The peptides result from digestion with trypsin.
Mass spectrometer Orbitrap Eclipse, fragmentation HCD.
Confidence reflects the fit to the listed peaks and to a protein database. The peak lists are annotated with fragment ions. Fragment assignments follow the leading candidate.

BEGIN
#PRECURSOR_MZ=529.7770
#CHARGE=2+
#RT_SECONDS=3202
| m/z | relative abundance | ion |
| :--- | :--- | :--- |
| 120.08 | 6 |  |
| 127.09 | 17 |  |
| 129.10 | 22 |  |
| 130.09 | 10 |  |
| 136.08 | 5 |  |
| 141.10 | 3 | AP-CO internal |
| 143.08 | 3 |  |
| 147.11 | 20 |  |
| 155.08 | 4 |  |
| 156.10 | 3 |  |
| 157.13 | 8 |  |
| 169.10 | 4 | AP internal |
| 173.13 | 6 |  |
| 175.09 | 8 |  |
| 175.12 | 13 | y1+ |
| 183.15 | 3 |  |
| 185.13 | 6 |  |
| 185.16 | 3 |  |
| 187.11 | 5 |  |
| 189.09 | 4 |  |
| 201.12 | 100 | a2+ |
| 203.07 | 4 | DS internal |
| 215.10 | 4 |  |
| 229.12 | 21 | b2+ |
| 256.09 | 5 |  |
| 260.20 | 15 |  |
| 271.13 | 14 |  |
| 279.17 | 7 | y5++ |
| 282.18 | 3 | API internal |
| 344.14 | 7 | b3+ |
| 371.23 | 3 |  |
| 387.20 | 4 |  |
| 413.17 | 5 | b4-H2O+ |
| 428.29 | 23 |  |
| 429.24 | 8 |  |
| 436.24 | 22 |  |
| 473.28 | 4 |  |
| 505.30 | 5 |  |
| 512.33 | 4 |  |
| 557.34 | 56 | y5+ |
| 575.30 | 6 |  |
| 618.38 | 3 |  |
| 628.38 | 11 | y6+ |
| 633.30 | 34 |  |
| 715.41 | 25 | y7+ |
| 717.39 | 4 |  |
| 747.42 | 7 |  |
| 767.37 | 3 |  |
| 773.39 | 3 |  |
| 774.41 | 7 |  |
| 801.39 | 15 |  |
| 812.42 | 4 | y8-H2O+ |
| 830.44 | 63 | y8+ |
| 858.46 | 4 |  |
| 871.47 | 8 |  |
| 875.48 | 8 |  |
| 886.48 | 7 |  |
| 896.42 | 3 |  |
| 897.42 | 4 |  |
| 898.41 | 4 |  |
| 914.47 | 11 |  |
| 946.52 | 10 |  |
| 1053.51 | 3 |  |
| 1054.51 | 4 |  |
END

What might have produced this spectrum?
DIDSAPITAR (confidence 99%)

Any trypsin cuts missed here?
It has none.